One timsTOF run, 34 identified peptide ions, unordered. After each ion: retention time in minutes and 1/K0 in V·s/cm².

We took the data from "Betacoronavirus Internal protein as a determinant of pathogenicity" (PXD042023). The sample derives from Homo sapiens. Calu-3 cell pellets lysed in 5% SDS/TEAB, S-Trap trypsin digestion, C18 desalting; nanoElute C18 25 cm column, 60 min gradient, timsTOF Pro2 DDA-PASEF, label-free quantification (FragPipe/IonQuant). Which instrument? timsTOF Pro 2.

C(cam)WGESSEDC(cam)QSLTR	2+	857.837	24.3	1.030
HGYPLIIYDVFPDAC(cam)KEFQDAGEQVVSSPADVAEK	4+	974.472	51.0	1.182
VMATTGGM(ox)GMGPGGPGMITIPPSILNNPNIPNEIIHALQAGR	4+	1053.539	55.9	1.176
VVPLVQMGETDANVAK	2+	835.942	38.1	1.113
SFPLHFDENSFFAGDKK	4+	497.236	41.4	0.818
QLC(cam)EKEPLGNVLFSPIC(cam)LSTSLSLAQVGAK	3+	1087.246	52.9	1.132
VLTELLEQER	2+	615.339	36.5	0.939
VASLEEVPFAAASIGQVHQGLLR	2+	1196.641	46.8	1.477
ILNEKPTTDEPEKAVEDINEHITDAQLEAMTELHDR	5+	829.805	45.1	1.062
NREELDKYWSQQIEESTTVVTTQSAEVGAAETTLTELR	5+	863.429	50.4	1.078
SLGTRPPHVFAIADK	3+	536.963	27.6	0.779
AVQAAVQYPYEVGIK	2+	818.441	37.3	1.079
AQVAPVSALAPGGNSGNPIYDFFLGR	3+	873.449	54.8	0.978
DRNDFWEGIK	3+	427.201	33.5	0.720
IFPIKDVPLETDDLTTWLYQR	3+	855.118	52.3	0.976
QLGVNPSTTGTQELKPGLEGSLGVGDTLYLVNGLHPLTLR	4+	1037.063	50.9	1.214
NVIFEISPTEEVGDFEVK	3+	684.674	48.9	0.940
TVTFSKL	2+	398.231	26.4	0.739
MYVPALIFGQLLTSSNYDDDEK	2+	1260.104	56.4	1.354
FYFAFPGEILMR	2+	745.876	53.6	1.027
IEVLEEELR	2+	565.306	35.8	0.924
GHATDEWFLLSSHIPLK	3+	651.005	43.8	0.942
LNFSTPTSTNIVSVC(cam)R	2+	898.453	39.3	1.121
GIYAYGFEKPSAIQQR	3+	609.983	32.0	0.894
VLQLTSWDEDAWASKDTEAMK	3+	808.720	42.6	1.058
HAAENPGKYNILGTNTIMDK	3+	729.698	31.0	0.919
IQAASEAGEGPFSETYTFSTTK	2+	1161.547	39.5	1.248
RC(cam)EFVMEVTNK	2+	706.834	24.7	0.958
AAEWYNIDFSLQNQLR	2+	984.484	48.4	1.158
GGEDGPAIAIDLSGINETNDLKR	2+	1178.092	41.9	1.300
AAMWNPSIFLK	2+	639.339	47.1	0.946
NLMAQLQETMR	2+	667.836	40.6	0.964
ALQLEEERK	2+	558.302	13.7	0.876
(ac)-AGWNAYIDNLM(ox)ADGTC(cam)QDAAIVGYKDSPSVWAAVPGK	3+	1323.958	52.4	1.342